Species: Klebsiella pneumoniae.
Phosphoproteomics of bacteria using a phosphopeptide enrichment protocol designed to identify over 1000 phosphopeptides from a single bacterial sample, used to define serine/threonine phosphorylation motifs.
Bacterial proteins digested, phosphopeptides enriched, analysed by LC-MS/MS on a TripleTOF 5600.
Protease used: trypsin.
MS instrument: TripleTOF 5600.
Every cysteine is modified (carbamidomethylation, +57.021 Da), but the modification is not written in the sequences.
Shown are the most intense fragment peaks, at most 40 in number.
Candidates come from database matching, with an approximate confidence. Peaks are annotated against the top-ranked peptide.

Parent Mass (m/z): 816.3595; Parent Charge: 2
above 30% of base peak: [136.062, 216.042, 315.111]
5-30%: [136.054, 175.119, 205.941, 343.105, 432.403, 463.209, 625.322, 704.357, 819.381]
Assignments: [(175.12, "y1"), (463.21, "y3"), (704.36, "y5"), (819.38, "y6"), (343.11, "b2"), (216.04, "a1"), (315.11, "a2")]
Best candidate: Y(+79.97)VIDELDQICQR
ID confidence: probable
Next best: none
Modifications: phosphorylation on Y1 | Intensity explained: 62% | Bonds covered: 5 of 11 | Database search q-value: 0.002 | Taxon: Klebsiella pneumoniae | Order not shown by the fragments: Y1-V2, I3-L6, Q8-I9, C10-Q11